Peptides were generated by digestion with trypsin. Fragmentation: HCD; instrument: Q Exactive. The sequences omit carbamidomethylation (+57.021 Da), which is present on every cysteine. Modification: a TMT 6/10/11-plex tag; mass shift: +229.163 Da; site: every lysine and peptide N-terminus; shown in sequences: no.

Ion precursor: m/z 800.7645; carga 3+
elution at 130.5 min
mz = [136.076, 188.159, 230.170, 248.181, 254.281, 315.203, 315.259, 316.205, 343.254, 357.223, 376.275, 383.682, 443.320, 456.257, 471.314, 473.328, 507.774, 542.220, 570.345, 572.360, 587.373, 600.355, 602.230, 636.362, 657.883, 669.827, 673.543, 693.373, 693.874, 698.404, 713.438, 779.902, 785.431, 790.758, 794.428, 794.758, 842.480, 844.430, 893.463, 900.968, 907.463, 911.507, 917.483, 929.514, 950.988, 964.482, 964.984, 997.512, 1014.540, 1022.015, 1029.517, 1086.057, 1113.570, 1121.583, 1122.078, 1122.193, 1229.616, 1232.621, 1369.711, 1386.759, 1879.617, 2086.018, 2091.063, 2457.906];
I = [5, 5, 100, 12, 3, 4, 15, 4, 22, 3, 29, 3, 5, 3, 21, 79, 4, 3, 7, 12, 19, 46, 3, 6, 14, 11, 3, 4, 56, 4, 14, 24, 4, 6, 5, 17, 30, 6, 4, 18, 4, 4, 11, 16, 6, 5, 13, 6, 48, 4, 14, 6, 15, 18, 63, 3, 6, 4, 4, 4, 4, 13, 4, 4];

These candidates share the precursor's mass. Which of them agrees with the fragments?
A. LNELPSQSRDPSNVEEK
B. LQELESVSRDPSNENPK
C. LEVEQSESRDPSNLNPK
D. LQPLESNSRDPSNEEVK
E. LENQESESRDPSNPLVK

LQELESVSRDPSNENPK, choice B. Matched b and y ions by option: 4 for A, 20 for B, 8 for C, 5 for D and 4 for E.

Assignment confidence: confident, 99%
Assigned peaks: 230.170 = tag ion; 315.259 = a1+; 343.254 = b1+; 376.275 = y1+; 443.320 = a2+; 471.314 = b2+; 473.328 = y2+; 507.774 = y7++; 542.220 = int. PSNEN; 570.345 = y3-NH3+; 572.360 = a3+; 587.373 = y3+; 600.355 = b3+; 636.362 = b9++; 693.874 = b10++; 698.404 = y4-H2O+; 713.438 = b4+; 779.902 = y12++; 794.758 = precursor-H2O+++; 842.480 = b5+; 844.430 = y13++; 900.968 = y14++; 907.463 = b14++; 911.507 = b6-H2O+; 917.483 = y6+; 929.514 = b6+; 964.482 = b15++; 997.512 = y7-NH3+; 1014.540 = y7+; 1029.517 = y16++; 1369.711 = b10-NH3+